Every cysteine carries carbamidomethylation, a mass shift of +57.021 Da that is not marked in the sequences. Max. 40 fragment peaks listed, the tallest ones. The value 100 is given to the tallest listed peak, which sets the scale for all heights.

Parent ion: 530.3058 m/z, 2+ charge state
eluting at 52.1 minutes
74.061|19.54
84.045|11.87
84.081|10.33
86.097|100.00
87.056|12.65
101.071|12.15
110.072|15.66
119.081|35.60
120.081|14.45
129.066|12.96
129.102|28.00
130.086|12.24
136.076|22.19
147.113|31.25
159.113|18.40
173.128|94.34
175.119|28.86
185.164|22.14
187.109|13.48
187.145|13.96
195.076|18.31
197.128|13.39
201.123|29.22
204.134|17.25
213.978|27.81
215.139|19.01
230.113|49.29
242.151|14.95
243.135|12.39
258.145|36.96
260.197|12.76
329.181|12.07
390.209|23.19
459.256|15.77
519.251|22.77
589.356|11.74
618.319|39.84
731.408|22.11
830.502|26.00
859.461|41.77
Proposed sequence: TQLQESLLK 98%
Elemental formula: C46H82N12O16
Precursor error: -0.1 ppm
Matched intensity: 33%
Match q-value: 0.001
From protein: S-arrestin (Sag, P20443)
Protein positions: 102-110
Organism: Mus musculus
Precursor neutral mass: 1058.597 Da
Termini: one end was not made by the enzyme
Order not fixed by the main ion series: T1-Q2, L3-Q4, E5-L7
Annotated peaks: 74.06 (a1), 84.05 (immonium E-H2O), 84.08 (immonium K-NH3), 86.10 (immonium L/I), 101.07 (immonium Q), 129.10 (y1-H2O), 130.09 (y1-NH3), 147.11 (y1), 230.11 (b2), 260.20 (y2), 589.36 (y5), 830.50 (y7)

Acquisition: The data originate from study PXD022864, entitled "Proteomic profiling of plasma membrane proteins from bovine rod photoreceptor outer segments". The study's record names Bos taurus and Mus musculus. Experimental condition: material: retina serial section; section number: 4. Protein digestion was performed with trypsin. Recorded with HCD fragmentation (instrument: Q Exactive HF).